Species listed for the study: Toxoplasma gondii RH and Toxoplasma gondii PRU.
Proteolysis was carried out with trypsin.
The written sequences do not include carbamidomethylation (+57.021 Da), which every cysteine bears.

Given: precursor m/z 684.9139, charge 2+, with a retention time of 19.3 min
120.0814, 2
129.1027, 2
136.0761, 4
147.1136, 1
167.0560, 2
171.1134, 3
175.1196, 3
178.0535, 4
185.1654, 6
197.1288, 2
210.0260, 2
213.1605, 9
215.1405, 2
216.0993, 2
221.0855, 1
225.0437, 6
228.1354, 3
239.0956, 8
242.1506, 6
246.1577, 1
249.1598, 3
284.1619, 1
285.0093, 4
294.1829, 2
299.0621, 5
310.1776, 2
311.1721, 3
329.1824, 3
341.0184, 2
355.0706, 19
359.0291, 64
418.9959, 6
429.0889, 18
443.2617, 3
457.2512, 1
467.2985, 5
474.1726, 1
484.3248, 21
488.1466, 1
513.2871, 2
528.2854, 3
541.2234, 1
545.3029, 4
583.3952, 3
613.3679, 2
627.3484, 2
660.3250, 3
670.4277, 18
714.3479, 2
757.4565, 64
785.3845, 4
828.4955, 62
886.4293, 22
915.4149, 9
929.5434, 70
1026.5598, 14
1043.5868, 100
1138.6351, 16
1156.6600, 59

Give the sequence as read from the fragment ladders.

The precursor appears at m/z 684.9139 with charge 2+; its neutral mass is 1367.813 Da.

y series, C-terminal end first, starting from the mass of water plus a proton (19.018):
y1 175.1196: +156.1018 = R
y? 484.3248: +309.2052 = a gap, not read here
y? 583.3952: +99.0704 = V
y? 670.4277: +87.0325 = S
y? 757.4565: +87.0288 = S
y? 828.4955: +71.0390 = A
y? 929.5434: +101.0479 = T
y? 1043.5868: +114.0434 = N
y? 1156.6600: +113.0732 = L/I
From the last y ion up to MH+: 212.16 = possibly L/I + V

The steps fix [212.16]LNTASSV[309.2052]R, where a mass stands for residues that they leave open. Mass does not tell L from I, so L stands for either.

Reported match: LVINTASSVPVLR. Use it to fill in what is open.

212.16: LV, 212.152 by calculation
309.2052: PVL, 309.205 by calculation
The whole peptide comes to 1367.814 Da, against 1367.813 measured.

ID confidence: 99%
Fragment matches: 1043.5868 (y10+) | 929.5434 (y9+) | 757.4565 (y7+) | 828.4955 (y8+) | 1156.6600 (y11+) | 484.3248 (y4+) | 670.4277 (y6+) | 1026.5598 (y10-NH3+) | 213.1605 (b2+) | 185.1654 (a2+) | 467.2985 (y4-NH3+) | 329.1824 (internal INT) | 311.1721 (internal INT-H2O) | 583.3952 (y5+) | 175.1196 (y1+) | 228.1354 (internal IN) | 197.1288 (internal VP) | 216.0993 (internal NT) | 513.2871 (y10-H2O++) | 284.1619 (internal SVP)
Probable second peptide in the scan: VAALQTAADAFYK (2+), giving 147.1136 (y1+) | 171.1134 (b2+) | 242.1506 (b3+) | 310.1776 (y2+) | 528.2854 (y4+) | 714.3479 (y6+) | 785.3845 (y7+) | 886.4293 (y8+)